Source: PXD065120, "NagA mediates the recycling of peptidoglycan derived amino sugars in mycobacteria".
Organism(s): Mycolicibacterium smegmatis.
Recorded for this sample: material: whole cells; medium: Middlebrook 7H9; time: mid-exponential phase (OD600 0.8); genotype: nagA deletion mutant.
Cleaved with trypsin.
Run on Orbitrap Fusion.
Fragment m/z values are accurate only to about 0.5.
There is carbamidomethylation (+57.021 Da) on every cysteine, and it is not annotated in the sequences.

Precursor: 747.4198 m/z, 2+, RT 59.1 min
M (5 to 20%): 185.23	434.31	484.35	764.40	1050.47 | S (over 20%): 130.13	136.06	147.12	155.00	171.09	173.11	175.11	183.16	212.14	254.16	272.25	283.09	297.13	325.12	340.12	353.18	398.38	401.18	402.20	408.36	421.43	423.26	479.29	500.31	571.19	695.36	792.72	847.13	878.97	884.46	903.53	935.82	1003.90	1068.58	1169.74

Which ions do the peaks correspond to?
147.12 [y1 +K] | 500.31 [y4 +HDT] | 571.19 [y5 +A] | 884.46 [y8 +TVL] | 1068.58 [y10 +AI] | 1169.74 [y11 +T] | 155.00 [b2 +GP] | 212.14 [b3 +G] | 325.12 [b4 +L] | 130.13 [y1-NH3] | 408.36 [b5-H2O] | 479.29 [b6-H2O] | 297.13 [a4]

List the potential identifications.
GPGLTAITVLAHDTK
Probability: 99%

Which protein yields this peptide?
Probable cytosol aminopeptidase (pepA, A0R069), residues 169 to 183.